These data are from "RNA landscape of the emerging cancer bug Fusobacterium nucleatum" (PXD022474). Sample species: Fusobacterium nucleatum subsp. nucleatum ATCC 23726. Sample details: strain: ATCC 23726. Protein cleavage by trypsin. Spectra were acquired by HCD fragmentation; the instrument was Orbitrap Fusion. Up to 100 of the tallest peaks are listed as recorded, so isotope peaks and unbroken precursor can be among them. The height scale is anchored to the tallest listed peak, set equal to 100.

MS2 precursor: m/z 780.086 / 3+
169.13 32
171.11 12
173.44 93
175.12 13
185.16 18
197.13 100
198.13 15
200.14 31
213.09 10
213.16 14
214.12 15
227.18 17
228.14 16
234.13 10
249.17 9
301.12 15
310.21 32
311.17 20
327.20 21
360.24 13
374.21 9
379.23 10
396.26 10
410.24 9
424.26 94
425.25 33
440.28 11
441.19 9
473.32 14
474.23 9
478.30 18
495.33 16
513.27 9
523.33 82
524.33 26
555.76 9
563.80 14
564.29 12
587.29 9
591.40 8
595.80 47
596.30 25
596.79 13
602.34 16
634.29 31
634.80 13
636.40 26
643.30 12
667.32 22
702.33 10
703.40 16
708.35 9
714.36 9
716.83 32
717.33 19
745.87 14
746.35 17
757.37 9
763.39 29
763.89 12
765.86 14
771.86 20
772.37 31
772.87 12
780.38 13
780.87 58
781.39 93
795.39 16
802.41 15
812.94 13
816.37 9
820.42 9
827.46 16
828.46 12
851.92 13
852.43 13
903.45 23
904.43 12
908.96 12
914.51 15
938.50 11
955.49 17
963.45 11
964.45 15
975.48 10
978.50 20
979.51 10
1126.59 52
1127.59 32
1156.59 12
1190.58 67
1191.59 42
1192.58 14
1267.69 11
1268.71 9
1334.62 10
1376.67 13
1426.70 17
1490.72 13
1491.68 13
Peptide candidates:
  (+26)-LGLNVLLVNGEPDQM(ox)TEIGRK (confidence 0.90)
PTMs: an acetaldehyde adduct on the N-terminus and oxidation on M15
Calculated monoisotopic mass: 2337.2362 Da
Explained intensity: 44%
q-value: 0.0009
From protein: N-acetyl sugar amidotransferase (HMPREF0397_1941, D5RFF6)
Residues: 83-103
Measured neutral mass: 2337.236 Da
Order not fixed by the main ion series: L1-G2, G10-E11, P12-D13, Q14-M15, T16-E17, G19-K21
Assignments:
b2: 197.13
b4: 424.26
b5: 523.33
y10: 1190.58
y10-CH4SO: 1126.59
y10++: 595.80
y10 isotope: 1191.59
a2: 169.13
b3: 310.21
y10-CH4SO isotope: 1127.59
b5 isotope: 524.33
b6: 636.40
y10++ isotope: 596.30
internal LNV: 327.20
y8: 978.50
y13-CH4SO: 1426.70
y14++: 795.39
a5: 495.33
y6: 703.40
internal NGE: 301.12
y8-CH4SO: 914.51
b2 isotope: 198.13
y10-CH4SO++: 563.80
y4: 473.32
y13++: 745.87
y15++: 851.92
y3: 360.24
y12: 1376.67
y13: 1490.72
y8 isotope: 979.51
a4: 396.26
y10-NH3++: 587.29